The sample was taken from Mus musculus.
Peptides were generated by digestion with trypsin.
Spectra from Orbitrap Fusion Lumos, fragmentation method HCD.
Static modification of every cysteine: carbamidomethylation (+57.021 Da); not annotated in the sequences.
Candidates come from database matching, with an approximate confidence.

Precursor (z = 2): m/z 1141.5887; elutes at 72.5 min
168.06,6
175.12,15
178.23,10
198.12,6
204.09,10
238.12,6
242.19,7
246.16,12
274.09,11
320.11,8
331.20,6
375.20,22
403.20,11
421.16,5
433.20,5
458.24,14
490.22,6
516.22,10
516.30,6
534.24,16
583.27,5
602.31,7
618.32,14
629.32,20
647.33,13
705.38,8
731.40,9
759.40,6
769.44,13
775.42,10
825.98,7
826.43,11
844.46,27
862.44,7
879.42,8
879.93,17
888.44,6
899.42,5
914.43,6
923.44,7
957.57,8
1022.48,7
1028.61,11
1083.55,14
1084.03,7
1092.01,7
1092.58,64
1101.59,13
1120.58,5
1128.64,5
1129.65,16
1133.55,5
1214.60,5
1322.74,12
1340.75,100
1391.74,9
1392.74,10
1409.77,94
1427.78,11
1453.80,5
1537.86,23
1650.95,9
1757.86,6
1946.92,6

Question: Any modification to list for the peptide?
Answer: Yes, list phosphorylation on S8.

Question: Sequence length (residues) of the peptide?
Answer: 20 residues in total.

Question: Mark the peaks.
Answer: y1 +R at 175.12, y2 +A at 246.16, y3 +E at 375.20, y4 +D at 490.22, y5 +K at 618.32, y6 +I at 731.40, y8 +IL at 957.57, y9 +A at 1028.61, y10 +T at 1129.65, y12 +PN at 1340.75, b4 at 403.20, b5 +M at 534.24, b6 +L at 647.33, b7 +K at 775.42, y12-H2O at 1322.74, y13-H3PO4 at 1409.77, y14-H3PO4 at 1537.86, y14-H3PO4^2+ at 769.44, y15-H3PO4 at 1650.95, y15-H3PO4^2+ at 825.98, b6-H2O at 629.32, b14-H3PO4 at 1453.80, internal-LK at 242.19, internal-MGM at 320.11, internal-TMGM at 421.16

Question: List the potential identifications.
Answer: LTMGMLKS[+79.9663]PNTAILIKDEAR
Estimated confidence: 0.98
Alternative assignments: none

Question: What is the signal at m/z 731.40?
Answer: m/z 731.40 is labelled y6, which refers to the last 6 residues (IKDEAR), charge 1+.

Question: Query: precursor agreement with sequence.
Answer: The deviation from the calculated m/z of 1141.5860 is +2.3 ppm.

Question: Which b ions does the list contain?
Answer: b4, b5, b6 and b7.